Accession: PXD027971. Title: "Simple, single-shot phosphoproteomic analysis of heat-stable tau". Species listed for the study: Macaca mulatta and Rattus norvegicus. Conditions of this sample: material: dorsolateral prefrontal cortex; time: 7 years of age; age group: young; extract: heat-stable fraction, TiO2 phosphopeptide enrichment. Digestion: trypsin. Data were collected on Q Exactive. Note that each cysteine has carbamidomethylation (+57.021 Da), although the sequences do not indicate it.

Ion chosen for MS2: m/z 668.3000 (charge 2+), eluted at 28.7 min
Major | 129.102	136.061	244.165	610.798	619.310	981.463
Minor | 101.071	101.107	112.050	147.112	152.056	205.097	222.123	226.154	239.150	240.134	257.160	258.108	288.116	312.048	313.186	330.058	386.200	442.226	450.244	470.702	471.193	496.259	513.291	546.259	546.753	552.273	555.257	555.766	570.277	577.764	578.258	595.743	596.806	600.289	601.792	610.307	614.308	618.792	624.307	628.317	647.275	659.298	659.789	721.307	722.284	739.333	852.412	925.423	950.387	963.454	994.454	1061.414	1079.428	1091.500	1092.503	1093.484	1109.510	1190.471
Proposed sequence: KQELDSSHS[Phospho]PK
How sure: secure, 99%
Alternatives: none found
Elemental formula: C52H87N16O23P
Calculated monoisotopic mass: 1334.5868 Da
Mass error: -1.0 ppm
Explained intensity: 65%
Bonds covered: 6 of 10
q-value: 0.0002
Taxon: Macaca mulatta
Fragment assignments: p-H3PO4^2+ at 619.31, y1-H2O at 129.10, y9-H3PO4 at 981.46, y2 at 244.17, y10-H3PO4 at 1109.51, b9-H3PO4 at 994.45, b2-NH3 at 240.13, y7-H3PO4 at 739.33, y8-H3PO4 at 852.41, y6-H3PO4 at 624.31, b2-H2O at 239.15, y1 at 147.11, b2 at 257.16, b10-H3PO4^2+ at 546.26, b5 at 614.31, p-NH3^2+ at 659.79, y6 at 722.28, y2-H2O at 226.15, y9 at 1079.43, a1 at 101.11, b3 at 386.20, y3-H3PO4 at 313.19, y10-NH3^2+ at 595.74, y9-H2O at 1061.41, y8 at 950.39, b10-H3PO4 at 1091.50, immonium Q at 101.07, b8 at 925.42, y4-H3PO4 at 450.24, y10-NH3 at 1190.47, internal QE at 258.11, y10-H3PO4^2+ at 555.26, p-H2O^2+ at 659.30